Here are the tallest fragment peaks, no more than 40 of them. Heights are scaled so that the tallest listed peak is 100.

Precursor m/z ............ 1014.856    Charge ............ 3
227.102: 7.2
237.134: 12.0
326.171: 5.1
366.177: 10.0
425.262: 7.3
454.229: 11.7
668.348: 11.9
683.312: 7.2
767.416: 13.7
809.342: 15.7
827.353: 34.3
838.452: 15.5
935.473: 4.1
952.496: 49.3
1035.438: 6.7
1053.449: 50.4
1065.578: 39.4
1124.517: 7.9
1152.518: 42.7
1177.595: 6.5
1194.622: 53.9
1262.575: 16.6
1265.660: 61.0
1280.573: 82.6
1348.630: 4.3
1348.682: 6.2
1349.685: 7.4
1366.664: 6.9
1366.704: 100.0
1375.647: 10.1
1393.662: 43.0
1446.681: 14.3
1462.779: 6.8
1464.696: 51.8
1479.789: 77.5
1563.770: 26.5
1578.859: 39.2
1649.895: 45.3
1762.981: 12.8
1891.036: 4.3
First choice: VHETDTGSPEVQIAVLTAEINAVNEHLR [probable, 95%]
Formula: C130H212N38O46; Theoretical neutral mass: 3041.5418 Da; Intensity explained: 97%; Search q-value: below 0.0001; Source protein: Small ribosomal subunit protein uS15 (rpsO, Q99UJ9); Precursor neutral mass: 3041.546 Da
Ions assigned: 227.102 (PE internal); 237.134 (b2); 326.171 (PEV internal); 366.177 (b3); 425.262 (y3); 454.229 (PEVQ internal); 668.348 (y5); 767.416 (y6); 809.342 (b8-H2O); 827.353 (b8); 838.452 (y7); 935.473 (y8-NH3); 952.496 (y8); 1035.438 (b10-H2O); 1053.449 (b10); 1065.578 (y9); 1124.517 (a11); 1152.518 (b11); 1177.595 (y10-NH3); 1194.622 (y10); 1262.575 (b12-H2O); 1265.660 (y11); 1280.573 (b12); 1349.685 (y12-NH3); 1366.704 (y12); 1375.647 (b13-H2O); 1393.662 (b13); 1446.681 (b14-H2O); 1464.696 (b14); 1479.789 (y13); 1563.770 (b15); 1578.859 (y14); 1649.895 (y15); 1762.981 (y16); 1891.036 (y17)

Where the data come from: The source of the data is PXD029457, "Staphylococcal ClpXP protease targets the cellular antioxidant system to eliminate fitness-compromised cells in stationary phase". Derived from Staphylococcus aureus. Digestion of the proteins employed trypsin. Note that the instrument was Orbitrap Fusion Lumos.